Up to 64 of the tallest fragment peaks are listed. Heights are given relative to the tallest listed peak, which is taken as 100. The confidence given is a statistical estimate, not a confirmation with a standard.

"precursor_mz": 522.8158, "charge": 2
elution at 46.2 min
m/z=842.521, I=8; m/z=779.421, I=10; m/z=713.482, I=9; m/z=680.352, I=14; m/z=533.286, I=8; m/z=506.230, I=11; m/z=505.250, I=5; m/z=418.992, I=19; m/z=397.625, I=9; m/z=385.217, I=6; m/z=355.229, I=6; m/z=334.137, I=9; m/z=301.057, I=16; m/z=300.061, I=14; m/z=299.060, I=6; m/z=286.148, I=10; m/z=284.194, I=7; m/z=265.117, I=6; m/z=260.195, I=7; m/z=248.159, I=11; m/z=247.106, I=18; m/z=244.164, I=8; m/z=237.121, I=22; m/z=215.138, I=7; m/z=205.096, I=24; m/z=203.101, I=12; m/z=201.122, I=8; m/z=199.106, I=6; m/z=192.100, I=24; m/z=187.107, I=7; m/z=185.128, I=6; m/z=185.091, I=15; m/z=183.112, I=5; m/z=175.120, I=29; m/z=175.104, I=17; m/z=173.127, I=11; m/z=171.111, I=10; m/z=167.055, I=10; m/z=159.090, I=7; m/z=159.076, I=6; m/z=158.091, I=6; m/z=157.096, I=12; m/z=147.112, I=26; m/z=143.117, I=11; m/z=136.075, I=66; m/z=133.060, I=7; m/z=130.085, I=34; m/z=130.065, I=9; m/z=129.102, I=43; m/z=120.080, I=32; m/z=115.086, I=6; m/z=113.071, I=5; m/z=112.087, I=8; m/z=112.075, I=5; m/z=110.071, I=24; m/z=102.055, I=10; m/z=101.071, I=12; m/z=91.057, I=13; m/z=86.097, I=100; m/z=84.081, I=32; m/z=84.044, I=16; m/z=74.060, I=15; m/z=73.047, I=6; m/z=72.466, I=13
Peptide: TTEALVAVIK
Conf.: 0.90
Mods: none
Molecular formula: C47H85N11O15
Error: -5.4 ppm
Backbone bonds with an ion: 4 of 9
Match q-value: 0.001
Order taken from the database: A4-V8
Fragment ions: 74.060 (a1) | 84.044 (imm(E-H2O)) | 84.081 (imm(K-NH3)) | 86.097 (imm(L/I)) | 102.055 (imm(E)) | 129.102 (y1-H2O) | 130.085 (y1-NH3) | 147.112 (y1) | 175.104 (a2) | 185.091 (b2-H2O) | 203.101 (b2) | 260.195 (y2) | 284.194 (internal-ALV) | 355.229 (internal-ALVA) | 713.482 (y7) | 842.521 (y8)

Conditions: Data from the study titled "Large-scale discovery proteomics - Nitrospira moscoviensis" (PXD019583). The sample comes from Nitrospira moscoviensis. The enzyme used for digestion was trypsin. The mass spectrometer was Q Exactive.